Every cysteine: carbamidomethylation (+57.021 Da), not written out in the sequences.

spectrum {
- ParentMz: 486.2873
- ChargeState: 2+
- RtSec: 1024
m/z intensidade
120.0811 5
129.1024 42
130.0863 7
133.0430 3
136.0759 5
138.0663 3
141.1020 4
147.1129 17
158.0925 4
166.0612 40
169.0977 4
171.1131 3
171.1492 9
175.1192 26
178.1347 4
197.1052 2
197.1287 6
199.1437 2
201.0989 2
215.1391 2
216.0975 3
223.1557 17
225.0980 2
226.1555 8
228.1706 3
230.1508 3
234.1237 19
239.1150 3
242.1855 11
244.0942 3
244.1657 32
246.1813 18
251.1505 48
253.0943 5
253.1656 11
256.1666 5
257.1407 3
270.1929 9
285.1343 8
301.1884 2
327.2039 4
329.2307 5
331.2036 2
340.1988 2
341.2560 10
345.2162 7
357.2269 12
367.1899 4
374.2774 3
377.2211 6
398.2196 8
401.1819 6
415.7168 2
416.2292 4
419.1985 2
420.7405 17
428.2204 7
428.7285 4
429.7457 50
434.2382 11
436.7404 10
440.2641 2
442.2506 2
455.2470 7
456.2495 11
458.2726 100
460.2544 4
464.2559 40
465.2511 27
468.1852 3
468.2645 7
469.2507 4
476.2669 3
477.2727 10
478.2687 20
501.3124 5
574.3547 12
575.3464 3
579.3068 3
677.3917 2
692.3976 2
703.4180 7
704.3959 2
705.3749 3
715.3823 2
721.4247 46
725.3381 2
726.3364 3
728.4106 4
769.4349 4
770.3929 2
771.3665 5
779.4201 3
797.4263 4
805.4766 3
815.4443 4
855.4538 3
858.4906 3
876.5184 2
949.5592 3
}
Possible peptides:
- IHFTKTPK - very strong, 99%
Chemical formula: C46H74N12O11 | Monoisotopic mass: 970.5600 Da | Error: +0.0 ppm | Share of listed intensity explained: 38% | Cleavages seen: 6 of 7 | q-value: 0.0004 | Neutral mass: 970.560 Da | Termini: one end was not made by the enzyme
Fragment ions: y1 = 147.1129 | y2 = 244.1657 | y3 = 345.2162 | y5 = 574.3547 | y6 = 721.4247 | y7 = 858.4906 | y7²⁺ = 429.7457 | b2 = 251.1505 | b3 = 398.2196 | b6 = 728.4106 | y1-H2O = 129.1024 | y1-NH3 = 130.0863 | y2-H2O = 226.1555 | y3-H2O = 327.2039 | y6-H2O = 703.4180 | y6-NH3 = 704.3959 | y7-H2O²⁺ = 420.7405 | a2 = 223.1557 | FTK internal = 377.2211 | FTKT internal = 478.2687 | F immonium = 120.0811

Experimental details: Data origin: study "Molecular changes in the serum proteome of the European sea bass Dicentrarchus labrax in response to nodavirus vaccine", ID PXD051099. Material from Dicentrarchus labrax was analysed. Sample conditions: material: blood serum. The protein sample was treated with trypsin for digestion. Instrument | Orbitrap Exploris 480.